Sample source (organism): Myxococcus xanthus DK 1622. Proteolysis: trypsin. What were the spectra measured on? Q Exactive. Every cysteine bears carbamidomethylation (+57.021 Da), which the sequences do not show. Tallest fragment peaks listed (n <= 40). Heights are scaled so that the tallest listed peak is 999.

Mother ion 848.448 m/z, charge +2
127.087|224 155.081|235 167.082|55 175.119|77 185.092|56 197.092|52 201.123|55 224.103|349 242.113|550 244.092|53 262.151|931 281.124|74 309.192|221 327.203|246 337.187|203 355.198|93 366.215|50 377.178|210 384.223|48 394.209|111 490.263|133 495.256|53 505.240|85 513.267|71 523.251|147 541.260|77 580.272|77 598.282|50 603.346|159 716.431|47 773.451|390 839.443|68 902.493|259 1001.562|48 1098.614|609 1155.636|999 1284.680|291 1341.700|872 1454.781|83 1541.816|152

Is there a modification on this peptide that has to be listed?
Nope.

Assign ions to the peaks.
y1 at 175.119, y2 at 262.151, y3 at 377.178, y4 at 490.263, y5 at 603.346, y6 at 716.431, y7 at 773.451, y8 at 902.493, y9 at 1001.562, y10 at 1098.614, y11 at 1155.636, y12 at 1284.680, y13 at 1341.700, y14 at 1454.781, y15 at 1541.816, b2 at 155.081, b3 at 242.113, b4 at 355.198, b6 at 541.260, b7 at 598.282, b3-H2O at 224.103, b4-H2O at 337.187, b5-H2O at 394.209, b6-H2O at 523.251, b7-H2O at 580.272, a2 at 127.087, a4 at 327.203, a6 at 513.267, precursor-H2O++ at 839.443, PS-H2O internal at 167.082, PS internal at 185.092, SL internal at 201.123, GEG internal at 244.092

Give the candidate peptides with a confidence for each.
GPSLGEGPVEGLLIDSR (99%)

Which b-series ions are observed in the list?
b2, b3, b4, b6 and b7.

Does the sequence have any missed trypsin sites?
Zero.

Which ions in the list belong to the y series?
y1, y2, y3, y4, y5, y6, y7, y8, y9, y10, y11, y12, y13, y14 and y15.